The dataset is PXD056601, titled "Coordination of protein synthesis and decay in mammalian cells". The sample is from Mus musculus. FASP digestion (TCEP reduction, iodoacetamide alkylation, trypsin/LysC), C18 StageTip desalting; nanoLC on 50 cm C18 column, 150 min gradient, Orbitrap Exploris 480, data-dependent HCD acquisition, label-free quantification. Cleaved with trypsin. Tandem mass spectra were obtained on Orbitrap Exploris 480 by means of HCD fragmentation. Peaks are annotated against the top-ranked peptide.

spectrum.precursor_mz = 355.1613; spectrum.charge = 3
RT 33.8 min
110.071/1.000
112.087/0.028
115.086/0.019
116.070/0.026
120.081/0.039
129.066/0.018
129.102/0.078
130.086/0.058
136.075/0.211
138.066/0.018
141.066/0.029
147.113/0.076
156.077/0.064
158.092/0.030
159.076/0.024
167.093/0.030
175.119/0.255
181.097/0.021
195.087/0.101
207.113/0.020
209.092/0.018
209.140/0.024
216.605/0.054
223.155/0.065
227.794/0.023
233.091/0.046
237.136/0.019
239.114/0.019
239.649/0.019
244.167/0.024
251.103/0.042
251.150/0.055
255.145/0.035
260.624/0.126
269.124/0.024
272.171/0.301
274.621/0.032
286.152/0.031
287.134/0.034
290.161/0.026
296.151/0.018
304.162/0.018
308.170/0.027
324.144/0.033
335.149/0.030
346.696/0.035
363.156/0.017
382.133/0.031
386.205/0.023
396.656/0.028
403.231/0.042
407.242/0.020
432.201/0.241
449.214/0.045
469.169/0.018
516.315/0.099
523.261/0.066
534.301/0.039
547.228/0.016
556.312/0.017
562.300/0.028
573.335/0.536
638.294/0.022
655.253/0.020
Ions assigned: {"y1 +R": 175.119, "y2 +P": 272.171, "b2 +HW": 324.144, "b4(2+) +SH": 274.621, "b6(2+) +ED": 396.656, "y1-NH3": 158.092, "y2-NH3": 255.145, "a2": 296.151, "int. HED": 382.133, "int. SHED": 469.169, "immonium H": 110.071, "immonium R-NH3": 112.087}
Peptide matches:
1. HWSHEDPR - 95%
Chemical formula: C46H62N16O14 | Theoretical neutral mass: 1062.4631 Da | Precursor error: -1.0 ppm | Matched intensity: 39% | Backbone bonds with an ion: 4 of 7 | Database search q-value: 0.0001 | Measured neutral mass: 1062.462 Da